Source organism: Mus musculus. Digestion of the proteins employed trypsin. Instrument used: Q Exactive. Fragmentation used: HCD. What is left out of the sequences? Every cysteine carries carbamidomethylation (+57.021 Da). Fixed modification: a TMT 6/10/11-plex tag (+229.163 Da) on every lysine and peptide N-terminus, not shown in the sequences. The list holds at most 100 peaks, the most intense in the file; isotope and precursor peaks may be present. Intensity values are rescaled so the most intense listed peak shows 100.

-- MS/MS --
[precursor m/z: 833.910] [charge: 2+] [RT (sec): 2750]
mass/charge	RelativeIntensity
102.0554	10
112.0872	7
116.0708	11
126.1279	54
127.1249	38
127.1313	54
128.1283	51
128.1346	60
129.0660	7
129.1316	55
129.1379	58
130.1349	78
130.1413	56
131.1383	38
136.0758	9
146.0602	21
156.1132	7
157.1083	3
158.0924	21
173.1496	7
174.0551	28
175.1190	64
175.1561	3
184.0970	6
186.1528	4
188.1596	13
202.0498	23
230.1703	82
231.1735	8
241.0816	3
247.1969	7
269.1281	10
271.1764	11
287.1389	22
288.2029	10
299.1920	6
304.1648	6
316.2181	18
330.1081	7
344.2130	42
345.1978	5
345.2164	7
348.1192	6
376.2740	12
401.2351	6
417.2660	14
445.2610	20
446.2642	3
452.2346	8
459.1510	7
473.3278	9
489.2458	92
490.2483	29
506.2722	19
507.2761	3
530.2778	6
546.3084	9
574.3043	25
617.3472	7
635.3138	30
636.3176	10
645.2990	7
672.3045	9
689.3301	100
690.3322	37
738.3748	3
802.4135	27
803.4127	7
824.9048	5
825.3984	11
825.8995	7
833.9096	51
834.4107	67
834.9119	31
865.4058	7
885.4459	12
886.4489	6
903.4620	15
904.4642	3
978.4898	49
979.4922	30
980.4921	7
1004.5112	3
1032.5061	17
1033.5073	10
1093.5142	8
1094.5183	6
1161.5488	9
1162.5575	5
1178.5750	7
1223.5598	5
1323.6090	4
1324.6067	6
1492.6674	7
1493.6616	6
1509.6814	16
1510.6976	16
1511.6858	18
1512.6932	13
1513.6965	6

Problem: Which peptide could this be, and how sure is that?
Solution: NTEDLTEEW(+31.99)LR
ID confidence: 90%

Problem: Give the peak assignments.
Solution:
m/z 102.0554: immonium E
m/z 112.0872: immonium R-NH3
m/z 126.1279: reporter
m/z 127.1249: reporter
m/z 127.1313: reporter
m/z 128.1283: reporter
m/z 128.1346: reporter
m/z 129.1316: reporter
m/z 129.1379: reporter
m/z 130.1349: reporter
m/z 130.1413: reporter
m/z 131.1383: reporter
m/z 157.1083: y1-H2O
m/z 158.0924: y1-NH3
m/z 175.1190: y1
m/z 230.1703: whole tag
m/z 231.1735: whole tag isotope
m/z 271.1764: y2-NH3
m/z 288.2029: y2
m/z 316.2181: a1
m/z 330.1081: internal-EW(+31.99)-H2O
m/z 344.2130: b1
m/z 345.2164: b1 isotope
m/z 348.1192: internal-EW(+31.99)
m/z 417.2660: a2
m/z 445.2610: b2
m/z 446.2642: b2 isotope
m/z 489.2458: y3-NH3
m/z 490.2483: y3-NH3 isotope
m/z 506.2722: y3
m/z 507.2761: y3 isotope
m/z 546.3084: a3
m/z 574.3043: b3
m/z 635.3138: y4
m/z 636.3176: y4 isotope
m/z 672.3045: b4-NH3
m/z 689.3301: b4
m/z 690.3322: b4 isotope
m/z 802.4135: b5
m/z 803.4127: b5 isotope
m/z 824.9048: precursor-H2O++
m/z 825.3984: precursor-NH3++
m/z 825.8995: precursor-NH3++ isotope
m/z 833.9096: precursor++
m/z 834.4107: precursor++ isotope
m/z 834.9119: precursor++ 2nd isotope
m/z 865.4058: y6
m/z 885.4459: b6-H2O
m/z 886.4489: b6-H2O isotope
m/z 903.4620: b6
m/z 904.4642: b6 isotope
m/z 978.4898: y7
m/z 979.4922: y7 isotope
m/z 980.4921: y7 2nd isotope
m/z 1004.5112: a7
m/z 1032.5061: b7
m/z 1033.5073: b7 isotope
m/z 1093.5142: y8
m/z 1094.5183: y8 isotope
m/z 1161.5488: b8
m/z 1162.5575: b8 isotope
m/z 1323.6090: y10